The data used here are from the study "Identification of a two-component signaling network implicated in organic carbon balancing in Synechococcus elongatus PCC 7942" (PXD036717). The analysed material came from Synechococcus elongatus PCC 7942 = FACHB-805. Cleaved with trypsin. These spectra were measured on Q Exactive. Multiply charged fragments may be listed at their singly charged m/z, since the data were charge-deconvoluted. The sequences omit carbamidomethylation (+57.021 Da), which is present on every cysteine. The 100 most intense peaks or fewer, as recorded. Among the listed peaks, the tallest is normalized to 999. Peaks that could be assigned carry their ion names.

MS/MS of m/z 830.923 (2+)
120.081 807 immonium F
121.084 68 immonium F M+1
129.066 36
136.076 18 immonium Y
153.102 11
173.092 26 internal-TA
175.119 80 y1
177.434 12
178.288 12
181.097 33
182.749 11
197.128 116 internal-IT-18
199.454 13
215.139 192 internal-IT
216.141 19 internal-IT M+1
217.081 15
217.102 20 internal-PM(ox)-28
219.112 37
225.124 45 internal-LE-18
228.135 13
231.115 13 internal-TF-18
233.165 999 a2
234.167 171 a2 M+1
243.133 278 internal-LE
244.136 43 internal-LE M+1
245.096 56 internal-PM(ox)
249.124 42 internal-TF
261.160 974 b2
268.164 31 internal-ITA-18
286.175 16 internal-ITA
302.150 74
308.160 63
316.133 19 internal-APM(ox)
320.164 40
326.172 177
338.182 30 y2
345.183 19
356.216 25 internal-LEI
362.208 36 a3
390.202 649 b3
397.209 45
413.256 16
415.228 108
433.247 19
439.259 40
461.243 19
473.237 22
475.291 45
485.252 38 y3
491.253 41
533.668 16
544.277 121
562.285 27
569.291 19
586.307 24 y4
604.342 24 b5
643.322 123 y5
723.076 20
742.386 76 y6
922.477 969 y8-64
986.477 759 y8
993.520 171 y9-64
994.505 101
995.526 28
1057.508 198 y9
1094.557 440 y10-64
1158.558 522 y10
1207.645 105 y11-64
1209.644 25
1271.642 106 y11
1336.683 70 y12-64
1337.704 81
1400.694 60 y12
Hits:
* FLEITAPM(ox)VGTFYR (prob. 99%)
Mods: oxidation on M8; Chemical formula: C78H117N17O21S; Cleavages seen: 11 of 13; Source protein: Biotin carboxyl carrier protein of acetyl-CoA carboxylase (accB, Q54761); Species: Synechococcus elongatus